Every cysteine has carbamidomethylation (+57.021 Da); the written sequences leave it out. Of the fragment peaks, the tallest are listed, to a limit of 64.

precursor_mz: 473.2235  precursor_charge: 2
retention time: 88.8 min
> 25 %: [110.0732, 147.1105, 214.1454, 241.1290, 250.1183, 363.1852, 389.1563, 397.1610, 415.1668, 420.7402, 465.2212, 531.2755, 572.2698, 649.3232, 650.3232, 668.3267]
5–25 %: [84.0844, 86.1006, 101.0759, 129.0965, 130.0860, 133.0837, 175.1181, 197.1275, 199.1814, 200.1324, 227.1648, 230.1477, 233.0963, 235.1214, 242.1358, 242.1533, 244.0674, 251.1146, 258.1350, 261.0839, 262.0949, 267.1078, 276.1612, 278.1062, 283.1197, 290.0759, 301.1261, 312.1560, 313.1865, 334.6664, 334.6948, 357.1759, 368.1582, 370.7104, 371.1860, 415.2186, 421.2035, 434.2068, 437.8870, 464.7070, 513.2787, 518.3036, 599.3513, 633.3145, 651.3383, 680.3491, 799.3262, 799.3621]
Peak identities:
m/z 130.0860: y1-NH3
m/z 147.1105: y1
m/z 250.1183: a2
m/z 261.0839: b2-NH3
m/z 278.1062: b2
m/z 301.1261: int YH
m/z 334.6664: y6++
m/z 363.1852: y3
m/z 397.1610: b3-H2O
m/z 415.1668: b3
m/z 464.7070: precursor-NH3++
m/z 531.2755: y5
m/z 650.3232: y6-H2O
m/z 668.3267: y6
m/z 799.3262: b7
Top hit: NYHPASEK
Certainty: 98%
Modified residues: none
Calculated mass: 944.4352 Da
Precursor error: -2.9 ppm
Precursor neutral mass: 944.432 Da

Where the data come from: Sample conditions: organism: Helicobacter pylori. Proteins were proteolysed with trypsin.